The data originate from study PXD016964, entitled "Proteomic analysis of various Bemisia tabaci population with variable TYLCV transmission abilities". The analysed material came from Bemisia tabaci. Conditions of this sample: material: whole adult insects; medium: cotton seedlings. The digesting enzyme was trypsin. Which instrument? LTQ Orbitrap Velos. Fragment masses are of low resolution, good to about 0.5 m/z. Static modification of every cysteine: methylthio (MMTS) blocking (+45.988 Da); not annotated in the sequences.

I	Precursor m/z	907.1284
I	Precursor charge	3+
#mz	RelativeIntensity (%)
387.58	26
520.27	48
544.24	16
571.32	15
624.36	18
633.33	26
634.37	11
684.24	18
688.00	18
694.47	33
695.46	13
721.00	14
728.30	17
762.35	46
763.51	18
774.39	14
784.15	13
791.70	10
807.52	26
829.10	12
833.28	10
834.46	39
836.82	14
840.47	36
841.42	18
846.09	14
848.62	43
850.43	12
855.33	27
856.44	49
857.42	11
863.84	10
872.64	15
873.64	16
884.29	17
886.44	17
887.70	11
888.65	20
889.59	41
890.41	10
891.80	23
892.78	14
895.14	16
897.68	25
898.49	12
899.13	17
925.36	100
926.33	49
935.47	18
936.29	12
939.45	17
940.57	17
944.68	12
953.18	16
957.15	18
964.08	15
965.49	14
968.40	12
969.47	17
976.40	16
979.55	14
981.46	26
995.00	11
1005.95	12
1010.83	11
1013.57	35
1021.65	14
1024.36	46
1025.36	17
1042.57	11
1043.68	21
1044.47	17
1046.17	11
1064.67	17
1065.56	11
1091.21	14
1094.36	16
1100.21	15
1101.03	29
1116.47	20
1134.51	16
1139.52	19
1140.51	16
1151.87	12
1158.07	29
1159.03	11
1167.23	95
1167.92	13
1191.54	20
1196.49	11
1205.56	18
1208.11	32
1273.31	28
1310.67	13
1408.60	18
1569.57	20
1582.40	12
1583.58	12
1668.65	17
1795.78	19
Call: SGLEPPLLQQAAFDDIVYELDVMR - 99%
PTMs: none | Formula: C122H191N29O39S | Precursor error: +2.2 ppm | Matched intensity: 37% | Organism: Bemisia tabaci | Order not shown by the fragments: S1-E4, P5-L7, F13-I16, D21-M23
Marked peaks: y4 = 520.27 | y5 = 633.33 | y6 = 762.35 | y7 = 925.36 | y8 = 1024.36 | y14^2+ = 829.10 | y16^2+ = 957.15 | y17^2+ = 1013.57 | y20^2+ = 1167.23 | b7 = 694.47 | b8 = 807.52 | b9 = 935.47 | b11 = 1134.51 | b12 = 1205.56 | b16^2+ = 848.62 | b18^2+ = 979.55 | b23^2+ = 1273.31 | b21^2+ or y20-H2O^2+ = 1158.07 | y5 isotope = 634.37 | b7 isotope = 695.46 | y6 isotope = 763.51 | y7 isotope = 926.33 | b9 isotope = 936.29 | y8 isotope = 1025.36